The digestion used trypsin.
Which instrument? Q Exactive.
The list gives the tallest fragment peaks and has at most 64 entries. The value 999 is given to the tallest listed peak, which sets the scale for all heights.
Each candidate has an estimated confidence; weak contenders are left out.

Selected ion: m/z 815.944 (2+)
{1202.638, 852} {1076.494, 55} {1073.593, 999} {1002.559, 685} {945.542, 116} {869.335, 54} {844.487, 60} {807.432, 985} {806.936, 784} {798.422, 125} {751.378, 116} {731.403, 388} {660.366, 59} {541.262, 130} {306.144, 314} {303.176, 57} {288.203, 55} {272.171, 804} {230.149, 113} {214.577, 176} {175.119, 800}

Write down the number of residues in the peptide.
Its length is 16 residues.

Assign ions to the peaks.
175.119 (y1), 660.366 (y6), 731.403 (y7), 844.487 (y8), 945.542 (y9), 1002.559 (y10), 1073.593 (y11), 1202.638 (y12), 541.262 (b5-NH3), 806.936 (prec-H2O++), 807.432 (prec-NH3++), 230.149 (int(TK))

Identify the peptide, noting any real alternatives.
QATKEAGTIAGLTVDR, 99%

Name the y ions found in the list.
y1, y6, y7, y8, y9, y10, y11 and y12.

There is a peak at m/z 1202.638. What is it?
The m/z 1202.638 peak is y12, meaning the last 12 residues (EAGTIAGLTVDR), charge 1+.

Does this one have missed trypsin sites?
Yes: after K4 (1 in all).